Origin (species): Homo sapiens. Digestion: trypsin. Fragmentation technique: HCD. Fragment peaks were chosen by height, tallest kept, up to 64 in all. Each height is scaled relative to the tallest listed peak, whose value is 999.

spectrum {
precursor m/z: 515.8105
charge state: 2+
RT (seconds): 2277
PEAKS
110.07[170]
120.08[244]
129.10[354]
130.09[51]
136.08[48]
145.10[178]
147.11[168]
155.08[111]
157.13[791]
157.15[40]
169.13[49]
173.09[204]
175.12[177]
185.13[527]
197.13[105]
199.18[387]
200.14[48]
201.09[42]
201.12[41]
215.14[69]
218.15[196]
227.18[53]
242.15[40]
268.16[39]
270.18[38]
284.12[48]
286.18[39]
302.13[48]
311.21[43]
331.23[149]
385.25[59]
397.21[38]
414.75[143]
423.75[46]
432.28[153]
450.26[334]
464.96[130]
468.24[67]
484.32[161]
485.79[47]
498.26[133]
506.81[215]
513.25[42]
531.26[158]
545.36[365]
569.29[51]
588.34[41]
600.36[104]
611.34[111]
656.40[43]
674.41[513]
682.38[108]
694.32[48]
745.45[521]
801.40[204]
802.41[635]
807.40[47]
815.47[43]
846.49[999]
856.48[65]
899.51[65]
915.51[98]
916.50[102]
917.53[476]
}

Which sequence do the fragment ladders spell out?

The precursor appears at m/z 515.8105 with charge 2+; its neutral mass is 1029.606 Da.

y ladder (C-terminus first), start = water + proton (19.018):
y1 147.11: +128.09 = K
y2 218.15: +71.04 = A
y3 331.23: +113.08 = L/I
y4 432.28: +101.05 = T
y5 545.36: +113.08 = L/I
y6 674.41: +129.05 = E
y7 745.45: +71.04 = A
y8 846.49: +101.04 = T
y9 917.53: +71.04 = A
What remains between the final y ion and the whole peptide (MH+)? 113.08 = L/I

Starting from a proton (1.007), the b series reads from the N-terminus:
b2 185.13: +184.12 = a gap that may be A + L/I (this step gives no order)
b3 286.18: +101.05 = T

The peptide matched here is LATAELTIAK; its mass is calculated as 1029.607 Da. These steps cannot tell L from I.

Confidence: 99%
What each peak is: 846.49 is y8, 157.13 is a2, 185.13 is b2, 745.45 is y7, 674.41 is y6, 917.53 is y9, 545.36 is y5, 129.10 is y1-H2O, 450.26 is y9-H2O^2, 506.81 is p-H2O^2, 173.09 is int. AT, 218.15 is y2, 145.10 is int. AT-CO, 147.11 is y1, 432.28 is y4, 331.23 is y3, 414.75 is y8-H2O^2, 155.08 is int. AT-H2O, 682.38 is b7-H2O, 197.13 is int. LT-H2O, 215.14 is int. LT, 468.24 is b5-H2O, 899.51 is y9-H2O, 130.09 is y1-NH3, 200.14 is y2-H2O, 284.12 is int. TAE-H2O, 302.13 is int. TAE, 423.75 is y8^2, 656.40 is y6-H2O, 201.09 is int. AE, 201.12 is y2-NH3, 268.16 is b3-H2O, 286.18 is b3